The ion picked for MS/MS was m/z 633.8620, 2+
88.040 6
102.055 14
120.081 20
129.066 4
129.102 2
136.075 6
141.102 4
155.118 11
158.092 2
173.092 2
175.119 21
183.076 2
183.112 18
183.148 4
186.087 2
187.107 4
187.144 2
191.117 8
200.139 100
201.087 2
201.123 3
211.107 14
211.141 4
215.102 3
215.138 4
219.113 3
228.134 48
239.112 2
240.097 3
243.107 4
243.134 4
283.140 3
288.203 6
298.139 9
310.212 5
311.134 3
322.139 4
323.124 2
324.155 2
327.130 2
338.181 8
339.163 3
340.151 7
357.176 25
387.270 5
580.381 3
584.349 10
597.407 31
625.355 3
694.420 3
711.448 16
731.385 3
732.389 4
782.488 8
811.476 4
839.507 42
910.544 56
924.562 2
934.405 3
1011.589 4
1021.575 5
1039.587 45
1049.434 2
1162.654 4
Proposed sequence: NLEAGANPIVLR
How sure: 99%
Modified residues: none; Precursor mass error: +0.2 ppm; Explained intensity: 75%; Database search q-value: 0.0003
Interpreted peaks: 102.055 -> imm(E), 129.066 -> internal AG, 158.092 -> y1-NH3, 173.092 -> internal EA-CO, 175.119 -> y1, 183.076 -> internal EA-H2O, 183.148 -> internal PI-CO, 186.087 -> internal AN, 200.139 -> a2, 201.087 -> internal EA, 211.107 -> b2-NH3, 211.141 -> internal PI, 215.138 -> internal LE-CO, 228.134 -> b2, 243.107 -> internal GAN, 243.134 -> internal LE, 283.140 -> internal ANP, 288.203 -> y2, 310.212 -> internal PIV, 339.163 -> b3-H2O, 340.151 -> b3-NH3, 357.176 -> b3, 387.270 -> y3, 580.381 -> y5-NH3, 597.407 -> y5, 694.420 -> y6-NH3, 711.448 -> y6, 782.488 -> y7, 839.507 -> y8, 910.544 -> y9, 1021.575 -> y10-H2O, 1039.587 -> y10

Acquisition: The sample: organism: human gut metagenome; material: feces. The protein sample was treated with trypsin for digestion. Measured on Q Exactive HF.